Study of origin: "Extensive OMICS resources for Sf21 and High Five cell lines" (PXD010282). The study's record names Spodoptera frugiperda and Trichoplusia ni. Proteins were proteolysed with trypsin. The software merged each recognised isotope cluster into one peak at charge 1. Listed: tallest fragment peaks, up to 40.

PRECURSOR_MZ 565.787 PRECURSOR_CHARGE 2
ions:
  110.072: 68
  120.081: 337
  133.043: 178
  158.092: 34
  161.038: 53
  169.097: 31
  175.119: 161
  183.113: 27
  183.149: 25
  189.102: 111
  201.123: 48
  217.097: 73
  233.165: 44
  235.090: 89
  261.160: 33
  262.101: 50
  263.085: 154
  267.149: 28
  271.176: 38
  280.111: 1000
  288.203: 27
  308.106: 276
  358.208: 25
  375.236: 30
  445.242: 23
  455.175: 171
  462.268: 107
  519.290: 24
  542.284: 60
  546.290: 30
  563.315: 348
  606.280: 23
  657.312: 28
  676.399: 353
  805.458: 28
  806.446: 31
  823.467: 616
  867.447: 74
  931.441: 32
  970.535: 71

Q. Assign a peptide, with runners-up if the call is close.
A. C(+57.02)FFLTSSLR
Certainty: confident

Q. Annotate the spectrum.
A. imm(F) = 120.081, a1 = 133.043, y1-NH3 = 158.092, y1 = 175.119, internal-SL-H2O = 183.113, internal-SL = 201.123, internal-FL-CO = 233.165, internal-FL = 261.160, y2-NH3 = 271.176, a2 = 280.111, y2 = 288.203, b2 = 308.106, y3-NH3 = 358.208, y3 = 375.236, y4-NH3 = 445.242, b3 = 455.175, y4 = 462.268, y5-NH3 = 546.290, y5 = 563.315, y6 = 676.399, y7-H2O = 805.458, y7-NH3 = 806.446, y7 = 823.467, y8 = 970.535

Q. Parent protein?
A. Hrp65 protein (LOC118265462, A0A9R0CYV3, Spodoptera frugiperda), residues 414 to 422 (not unique: other genes encoding it, 2).